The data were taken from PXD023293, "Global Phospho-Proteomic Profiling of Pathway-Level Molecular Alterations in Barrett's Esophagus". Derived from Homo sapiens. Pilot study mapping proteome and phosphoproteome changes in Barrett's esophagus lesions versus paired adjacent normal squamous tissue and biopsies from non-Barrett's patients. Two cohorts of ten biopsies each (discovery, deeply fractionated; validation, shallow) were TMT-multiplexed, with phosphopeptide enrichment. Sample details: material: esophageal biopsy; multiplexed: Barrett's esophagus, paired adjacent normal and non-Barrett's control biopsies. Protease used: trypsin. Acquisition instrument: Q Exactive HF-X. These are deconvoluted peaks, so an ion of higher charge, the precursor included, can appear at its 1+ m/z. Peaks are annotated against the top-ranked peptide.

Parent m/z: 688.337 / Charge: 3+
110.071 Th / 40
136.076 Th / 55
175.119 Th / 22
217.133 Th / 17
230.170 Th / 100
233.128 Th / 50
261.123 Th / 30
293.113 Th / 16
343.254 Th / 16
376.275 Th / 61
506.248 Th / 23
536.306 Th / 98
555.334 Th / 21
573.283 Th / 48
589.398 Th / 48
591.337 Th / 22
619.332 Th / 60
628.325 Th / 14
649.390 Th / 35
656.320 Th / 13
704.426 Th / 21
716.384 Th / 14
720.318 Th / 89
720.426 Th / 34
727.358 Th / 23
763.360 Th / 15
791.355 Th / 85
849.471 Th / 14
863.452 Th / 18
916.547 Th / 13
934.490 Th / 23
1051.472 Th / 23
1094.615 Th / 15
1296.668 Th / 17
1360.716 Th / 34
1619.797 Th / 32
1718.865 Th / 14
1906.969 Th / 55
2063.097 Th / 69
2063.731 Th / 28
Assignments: Y immonium = 136.076, cleaved tag = 230.170, y1 = 376.275, y2 = 536.306, b3 = 573.283, y3 = 649.390, b4-CH4SO = 656.320, b4 = 720.318, y4 = 720.426, b5-CH4SO = 727.358, a5 = 763.360, b5 = 791.355, y5 = 849.471, b7 = 1051.472
Proposed sequence: [+229.1629]-DNNM[+15.9949]APYYEALC[+57.0215]K[+229.1629]
Match probability: 0.99
Close rivals: none
Modified residues: a TMT 6/10/11-plex tag on the N-terminus, oxidation on M4, carbamidomethylation on C12 and a TMT 6/10/11-plex tag on K13 | Formula: C84[13C]8H141N19[15N]2O28S2 | Bond coverage: 9 of 12 | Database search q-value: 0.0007